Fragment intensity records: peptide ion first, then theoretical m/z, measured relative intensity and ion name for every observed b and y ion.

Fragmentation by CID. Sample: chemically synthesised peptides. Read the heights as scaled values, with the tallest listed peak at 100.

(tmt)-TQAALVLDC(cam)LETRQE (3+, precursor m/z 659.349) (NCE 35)
m/z 276.119, int 8, ion y2
m/z 388.201, int 1, ion y6(2+)
m/z 432.220, int 11, ion y3
m/z 459.276, int 3, ion b2
m/z 468.216, int 2, ion y7(2+)
m/z 525.730, int 5, ion y8(2+)
m/z 530.314, int 5, ion b3
m/z 533.268, int 16, ion y4
m/z 582.272, int 5, ion y9(2+)
m/z 601.351, int 17, ion b4
m/z 631.806, int 21, ion y10(2+)
m/z 714.435, int 17, ion b5
m/z 723.867, int 4, ion y12(2+)
m/z 759.385, int 5, ion y13(2+)
m/z 775.394, int 5, ion y6
m/z 813.503, int 22, ion b6
m/z 823.414, int 2, ion y14(2+)
m/z 850.964, int 100, ion b13(2+)
m/z 914.993, int 36, ion b14(2+)
m/z 926.587, int 7, ion b7
m/z 935.425, int 2, ion y7
m/z 1041.614, int 3, ion b8
m/z 1050.452, int 4, ion y8
m/z 1163.536, int 4, ion y9

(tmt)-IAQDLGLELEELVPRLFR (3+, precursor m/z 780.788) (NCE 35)
m/z 296.190, int 2, ion y4(2+)
m/z 322.187, int 4, ion y2
m/z 343.254, int 11, ion b1
m/z 344.716, int 6, ion y5(2+)
m/z 394.250, int 3, ion y6(2+)
m/z 414.291, int 9, ion b2
m/z 435.271, int 3, ion y3
m/z 450.793, int 21, ion y7(2+)
m/z 515.314, int 28, ion y8(2+)
m/z 542.350, int 8, ion b3
m/z 579.835, int 6, ion y9(2+)
m/z 591.373, int 5, ion y4
m/z 636.377, int 35, ion y10(2+)
m/z 657.377, int 58, ion b4
m/z 688.425, int 20, ion y5
m/z 757.440, int 20, ion y12(2+)
m/z 770.461, int 22, ion b5
m/z 785.951, int 4, ion y13(2+)
m/z 787.494, int 4, ion y6
m/z 827.482, int 26, ion b6
m/z 842.493, int 100, ion y14(2+)
m/z 900.007, int 5, ion y15(2+)
m/z 900.578, int 7, ion y7
m/z 940.567, int 13, ion b7
m/z 953.546, int 4, ion b15(2+)
m/z 999.555, int 40, ion y17(2+)
m/z 1010.088, int 2, ion b16(2+)
m/z 1029.620, int 6, ion y8
m/z 1069.609, int 24, ion b8
m/z 1083.622, int 17, ion b17(2+)
m/z 1158.663, int 4, ion y9
m/z 1182.693, int 5, ion b9
m/z 1271.747, int 2, ion y10
m/z 1311.736, int 4, ion b10
m/z 1440.778, int 6, ion b11
m/z 1553.862, int 2, ion b12
m/z 1570.895, int 1, ion y13
m/z 1652.931, int 2, ion b13

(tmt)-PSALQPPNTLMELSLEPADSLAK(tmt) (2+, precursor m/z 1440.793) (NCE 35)
m/z 414.255, int 4, ion b2
m/z 447.313, int 4, ion y2
m/z 485.292, int 14, ion b3
m/z 560.397, int 3, ion y3
m/z 598.376, int 23, ion b4
m/z 647.429, int 43, ion y4
m/z 726.435, int 100, ion b5
m/z 762.456, int 5, ion y5
m/z 823.488, int 4, ion b6
m/z 833.493, int 2, ion y6
m/z 873.481, int 1, ion y14(2+)
m/z 920.540, int 1, ion b7
m/z 930.546, int 62, ion y7
m/z 1029.553, int 1, ion y17(2+)
m/z 1034.583, int 6, ion b8
m/z 1059.588, int 18, ion y8
m/z 1078.080, int 14, ion y18(2+)
m/z 1135.631, int 3, ion b9
m/z 1172.672, int 9, ion y9
m/z 1198.651, int 2, ion y20(2+)
m/z 1234.169, int 3, ion y21(2+)
m/z 1248.715, int 6, ion b10
m/z 1259.704, int 23, ion y10
m/z 1277.685, int 2, ion y22(2+)
m/z 1372.788, int 13, ion y11
m/z 1379.755, int 6, ion b11
m/z 1501.831, int 6, ion y12
m/z 1508.798, int 10, ion b12
m/z 1621.882, int 8, ion b13
m/z 1632.872, int 5, ion y13
m/z 1708.914, int 4, ion b14
m/z 1745.956, int 2, ion y14
m/z 1821.998, int 4, ion b15
m/z 1847.003, int 2, ion y15
m/z 1951.041, int 11, ion b16
m/z 1961.046, int 2, ion y16

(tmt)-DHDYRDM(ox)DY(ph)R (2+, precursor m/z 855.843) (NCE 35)
m/z 345.197, int 39, ion b1
m/z 398.123, int 1, ion y5(2+)
m/z 418.149, int 100, ion y2
m/z 482.256, int 4, ion b2
m/z 516.241, int 1, ion b6(2+)
m/z 533.176, int 2, ion y3
m/z 557.705, int 2, ion y7(2+)
m/z 597.283, int 68, ion b3
m/z 615.218, int 3, ion y8(2+)
m/z 647.272, int 3, ion b8(2+)
m/z 680.211, int 24, ion y4
m/z 683.748, int 22, ion y9(2+)
m/z 760.346, int 22, ion b4
m/z 768.787, int 4, ion b9(2+)
m/z 795.238, int 17, ion y5
m/z 916.447, int 6, ion b5
m/z 951.339, int 3, ion y6
m/z 1031.474, int 28, ion b6
m/z 1114.402, int 38, ion y7
m/z 1178.510, int 2, ion b7
m/z 1229.429, int 19, ion y8
m/z 1293.537, int 81, ion b8
m/z 1366.488, int 27, ion y9
m/z 1536.566, int 5, ion b9

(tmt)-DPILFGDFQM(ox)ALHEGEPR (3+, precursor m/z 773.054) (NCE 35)
m/z 272.172, int 33, ion y2
m/z 345.197, int 13, ion b1
m/z 362.672, int 5, ion y6(2+)
m/z 401.214, int 3, ion y3
m/z 419.214, int 1, ion y7(2+)
m/z 442.250, int 3, ion b2
m/z 454.733, int 3, ion y8(2+)
m/z 458.236, int 14, ion y4
m/z 528.251, int 5, ion y9(2+)
m/z 555.334, int 14, ion b3
m/z 587.278, int 17, ion y5
m/z 592.280, int 1, ion y10(2+)
m/z 665.814, int 10, ion y11(2+)
m/z 668.418, int 26, ion b4
m/z 723.328, int 4, ion y12(2+)
m/z 724.337, int 35, ion y6
m/z 751.838, int 97, ion y13(2+)
m/z 815.486, int 15, ion b5
m/z 825.372, int 4, ion y14(2+)
m/z 837.421, int 15, ion y7
m/z 865.942, int 14, ion b13(2+)
m/z 872.508, int 5, ion b6
m/z 881.914, int 3, ion y15(2+)
m/z 908.458, int 15, ion y8
m/z 930.464, int 19, ion b14(2+)
m/z 958.974, int 5, ion b15(2+)
m/z 986.983, int 12, ion y17(2+)
m/z 987.535, int 44, ion b7
m/z 1023.496, int 100, ion b16(2+)
m/z 1055.494, int 8, ion y9
m/z 1072.022, int 6, ion b17(2+)
m/z 1134.603, int 9, ion b8
m/z 1183.552, int 3, ion y10
m/z 1262.662, int 5, ion b9
m/z 1480.734, int 1, ion b11
m/z 1593.818, int 4, ion b12

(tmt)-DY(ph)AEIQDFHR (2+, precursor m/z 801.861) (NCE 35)
m/z 312.178, int 5, ion y2
m/z 345.197, int 18, ion b1
m/z 459.246, int 89, ion y3
m/z 472.733, int 1, ion y7(2+)
m/z 508.251, int 2, ion y8(2+)
m/z 574.273, int 16, ion y4
m/z 588.227, int 7, ion b2
m/z 629.766, int 2, ion y9(2+)
m/z 659.264, int 13, ion b3
m/z 702.332, int 21, ion y5
m/z 714.805, int 11, ion b9(2+)
m/z 788.307, int 35, ion b4
m/z 815.416, int 26, ion y6
m/z 901.391, int 23, ion b5
m/z 944.458, int 8, ion y7
m/z 1015.496, int 9, ion y8
m/z 1029.449, int 19, ion b6
m/z 1144.476, int 100, ion b7
m/z 1258.525, int 16, ion y9
m/z 1291.545, int 12, ion b8
m/z 1428.603, int 20, ion b9

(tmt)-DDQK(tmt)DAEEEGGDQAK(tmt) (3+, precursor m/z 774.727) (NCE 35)
m/z 345.197, int 11, ion b1
m/z 376.276, int 12, ion y1
m/z 447.313, int 9, ion y2
m/z 460.224, int 34, ion b2
m/z 473.274, int 5, ion b4(2+)
m/z 530.787, int 94, ion b5(2+)
m/z 531.767, int 20, ion y8(2+)
m/z 566.306, int 11, ion b6(2+)
m/z 575.371, int 45, ion y3
m/z 588.283, int 3, ion b3
m/z 630.827, int 31, ion b7(2+)
m/z 631.807, int 1, ion y10(2+)
m/z 690.398, int 6, ion y4
m/z 695.349, int 36, ion b8(2+)
m/z 747.420, int 9, ion y5
m/z 759.870, int 31, ion b9(2+)
m/z 788.381, int 9, ion b10(2+)
m/z 804.441, int 30, ion y6
m/z 816.891, int 9, ion b11(2+)
m/z 867.949, int 4, ion y12(2+)
m/z 874.405, int 100, ion b12(2+)
m/z 931.978, int 35, ion y13(2+)
m/z 933.484, int 15, ion y7
m/z 938.434, int 13, ion b13(2+)
m/z 973.953, int 14, ion b14(2+)
m/z 989.492, int 20, ion y14(2+)
m/z 1060.568, int 6, ion b5
m/z 1062.526, int 13, ion y8
m/z 1131.605, int 1, ion b6
m/z 1191.569, int 4, ion y9
m/z 1260.647, int 2, ion b7
m/z 1262.606, int 29, ion y10
m/z 1377.633, int 2, ion y11
m/z 1389.690, int 2, ion b8
m/z 1518.732, int 1, ion b9
m/z 1747.802, int 2, ion b12

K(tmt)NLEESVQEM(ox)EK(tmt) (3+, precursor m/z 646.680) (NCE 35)
m/z 326.681, int 2, ion y3(2+)
m/z 357.721, int 5, ion b4(2+)
m/z 376.276, int 51, ion y1
m/z 391.202, int 11, ion y4(2+)
m/z 422.242, int 5, ion b5(2+)
m/z 455.231, int 35, ion y5(2+)
m/z 465.758, int 15, ion b6(2+)
m/z 472.308, int 6, ion b2
m/z 504.765, int 11, ion y6(2+)
m/z 505.318, int 54, ion y2
m/z 515.293, int 38, ion b7(2+)
m/z 548.281, int 14, ion y7(2+)
m/z 579.322, int 37, ion b8(2+)
m/z 585.392, int 11, ion b3
m/z 612.803, int 17, ion y8(2+)
m/z 652.354, int 14, ion y3
m/z 677.324, int 3, ion y9(2+)
m/z 714.435, int 14, ion b4
m/z 717.361, int 52, ion b10(2+)
m/z 733.866, int 3, ion y10(2+)
m/z 781.396, int 100, ion y4
m/z 790.887, int 9, ion y11(2+)
m/z 843.477, int 17, ion b5
m/z 909.455, int 55, ion y5
m/z 930.509, int 14, ion b6
m/z 1008.523, int 3, ion y6
m/z 1029.578, int 34, ion b7
m/z 1095.555, int 3, ion y7
m/z 1157.636, int 8, ion b8
m/z 1286.679, int 2, ion b9

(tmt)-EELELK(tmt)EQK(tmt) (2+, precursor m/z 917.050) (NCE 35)
m/z 359.213, int 26, ion b1
m/z 376.276, int 34, ion y1
m/z 488.255, int 59, ion b2
m/z 495.821, int 4, ion y4(2+)
m/z 504.334, int 55, ion y2
m/z 552.363, int 38, ion y5(2+)
m/z 600.866, int 3, ion b6(2+)
m/z 601.339, int 44, ion b3
m/z 616.884, int 9, ion y6(2+)
m/z 633.377, int 52, ion y3
m/z 665.387, int 20, ion b7(2+)
m/z 673.426, int 52, ion y7(2+)
m/z 729.416, int 44, ion b8(2+)
m/z 730.382, int 100, ion b4
m/z 737.948, int 85, ion y8(2+)
m/z 843.466, int 47, ion b5
m/z 990.635, int 59, ion y4
m/z 1103.719, int 69, ion y5
m/z 1200.724, int 46, ion b6
m/z 1232.761, int 47, ion y6
m/z 1329.767, int 63, ion b7
m/z 1345.846, int 46, ion y7
m/z 1457.825, int 40, ion b8
m/z 1474.888, int 37, ion y8